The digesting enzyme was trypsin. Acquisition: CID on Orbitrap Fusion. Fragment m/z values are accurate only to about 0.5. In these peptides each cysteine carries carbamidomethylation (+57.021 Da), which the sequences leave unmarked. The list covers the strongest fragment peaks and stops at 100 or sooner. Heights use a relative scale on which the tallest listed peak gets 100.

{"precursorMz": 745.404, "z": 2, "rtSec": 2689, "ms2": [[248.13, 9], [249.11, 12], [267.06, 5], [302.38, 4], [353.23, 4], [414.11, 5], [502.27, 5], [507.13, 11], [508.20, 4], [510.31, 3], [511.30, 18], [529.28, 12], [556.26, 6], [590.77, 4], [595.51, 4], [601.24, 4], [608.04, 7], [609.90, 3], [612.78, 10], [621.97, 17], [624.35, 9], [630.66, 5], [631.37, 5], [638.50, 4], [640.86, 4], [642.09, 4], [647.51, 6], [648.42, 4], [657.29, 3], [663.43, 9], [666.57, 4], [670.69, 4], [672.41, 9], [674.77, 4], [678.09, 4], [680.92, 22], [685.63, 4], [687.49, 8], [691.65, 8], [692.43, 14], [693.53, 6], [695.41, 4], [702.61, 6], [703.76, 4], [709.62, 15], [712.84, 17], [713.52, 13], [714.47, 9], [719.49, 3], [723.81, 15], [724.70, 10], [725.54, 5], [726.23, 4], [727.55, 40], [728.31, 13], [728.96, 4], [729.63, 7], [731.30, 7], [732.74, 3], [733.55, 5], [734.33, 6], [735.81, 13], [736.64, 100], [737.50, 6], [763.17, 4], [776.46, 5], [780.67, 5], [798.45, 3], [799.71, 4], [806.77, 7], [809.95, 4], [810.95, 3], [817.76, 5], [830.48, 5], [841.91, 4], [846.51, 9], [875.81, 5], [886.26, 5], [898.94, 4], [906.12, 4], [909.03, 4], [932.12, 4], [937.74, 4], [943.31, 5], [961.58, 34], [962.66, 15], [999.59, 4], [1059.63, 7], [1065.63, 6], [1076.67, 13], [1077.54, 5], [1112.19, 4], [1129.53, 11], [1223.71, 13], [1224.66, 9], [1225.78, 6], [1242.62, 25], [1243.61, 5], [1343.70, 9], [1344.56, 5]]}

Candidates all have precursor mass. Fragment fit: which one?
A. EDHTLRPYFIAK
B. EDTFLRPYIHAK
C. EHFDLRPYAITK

Candidate C.

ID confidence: 99%
Peak identities:
| m/z | ion |
|---|---|
| 736.64 | precursor-H2O++ |
| 961.58 | y8+ |
| 1242.62 | b10+ |
| 680.92 | y11++ |
| 511.30 | b4-H2O+ |
| 621.97 | b10++ |
| 962.66 | y8+ M+1 |
| 692.43 | y6+ |
| 1223.71 | y10+ |
| 1076.67 | y9+ |
| 249.11 | b2-H2O+ |
| 529.28 | b4+ |
| 1129.53 | b9+ |
| 624.35 | b5-H2O+ |
| 248.13 | y2+ |
| 1343.70 | b11+ |
| 1059.63 | y9-NH3+ |
| 693.53 | y6+ M+1 |
| 267.06 | b2+ |
| 1344.56 | b11+ M+1 |
| 414.11 | b3+ |
| 1243.61 | b10+ M+1 |
| 1077.54 | y9+ M+1 |
| 830.48 | y7-H2O+ |
| 595.51 | y5+ |
| 798.45 | b6+ |